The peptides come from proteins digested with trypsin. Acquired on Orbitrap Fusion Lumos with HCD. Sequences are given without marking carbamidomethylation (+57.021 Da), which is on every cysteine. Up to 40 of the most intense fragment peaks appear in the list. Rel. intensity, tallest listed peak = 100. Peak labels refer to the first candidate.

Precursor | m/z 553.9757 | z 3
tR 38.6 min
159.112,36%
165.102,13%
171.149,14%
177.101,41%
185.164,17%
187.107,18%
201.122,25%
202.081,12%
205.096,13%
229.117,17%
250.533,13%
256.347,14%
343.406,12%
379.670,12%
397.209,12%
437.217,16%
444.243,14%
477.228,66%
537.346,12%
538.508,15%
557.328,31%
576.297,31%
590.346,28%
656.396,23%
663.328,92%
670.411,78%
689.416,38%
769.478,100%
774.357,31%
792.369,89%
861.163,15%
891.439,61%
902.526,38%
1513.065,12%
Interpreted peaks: 769.478 -> b7; 663.328 -> y6; 792.369 -> y7; 670.411 -> b6; 477.228 -> y4; 891.439 -> y8; 159.112 -> internal SV-CO; 576.297 -> y5; 774.357 -> y7-H2O; 557.328 -> b5; 201.122 -> internal EV-CO; 187.107 -> internal SV; 229.117 -> internal EV; 437.217 -> y8-H2O++; 444.243 -> b4; 202.081 -> internal SN
Candidate: SKEVLLVVESVSNEK [99%]
Theoretical neutral mass: 1658.9091 Da
Mass error: -2.3 ppm
Bond coverage: 8 of 14
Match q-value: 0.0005
Observed mass: 1658.905 Da